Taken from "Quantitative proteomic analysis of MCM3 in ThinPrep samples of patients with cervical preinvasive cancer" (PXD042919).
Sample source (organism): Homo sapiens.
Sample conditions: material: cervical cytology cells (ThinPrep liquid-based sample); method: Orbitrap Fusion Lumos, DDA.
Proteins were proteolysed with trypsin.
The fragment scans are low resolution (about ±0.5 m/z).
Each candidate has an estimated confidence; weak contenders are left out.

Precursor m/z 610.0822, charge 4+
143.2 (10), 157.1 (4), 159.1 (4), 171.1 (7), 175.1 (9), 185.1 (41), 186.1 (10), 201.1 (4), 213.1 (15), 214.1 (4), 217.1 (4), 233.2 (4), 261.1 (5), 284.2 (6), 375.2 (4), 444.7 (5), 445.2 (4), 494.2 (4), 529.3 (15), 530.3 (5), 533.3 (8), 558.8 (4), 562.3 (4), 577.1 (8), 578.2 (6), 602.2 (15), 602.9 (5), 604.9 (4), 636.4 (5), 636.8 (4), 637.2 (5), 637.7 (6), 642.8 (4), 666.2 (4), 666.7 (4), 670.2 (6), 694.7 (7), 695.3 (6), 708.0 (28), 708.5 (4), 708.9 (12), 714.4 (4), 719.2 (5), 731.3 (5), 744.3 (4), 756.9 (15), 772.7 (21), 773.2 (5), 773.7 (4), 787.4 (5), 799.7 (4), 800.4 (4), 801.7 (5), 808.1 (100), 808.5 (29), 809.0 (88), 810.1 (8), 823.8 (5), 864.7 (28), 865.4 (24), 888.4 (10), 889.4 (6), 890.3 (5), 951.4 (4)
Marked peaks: 175.1 is y1 +R, 529.3 is y5, 714.4 is y7 +GK, 888.4 is y9 +SS, 558.8 is y11^2 +EV, 602.2 is y12^2 +S, 171.1 is b2 +GI, 284.2 is b3 +L, 787.4 is b7, 157.1 is y1-H2O, 889.4 is y9 13C
First choice: GILFVKEYVNASEVSSGKPVSAR (firm)
Mods: none | Error: -0.6 ppm | Explained intensity: 12% | From protein: Zinc finger protein 185 (ZNF185, O15231) | Location: 574-596 | Organism: Homo sapiens | Neutral mass: 2436.300 Da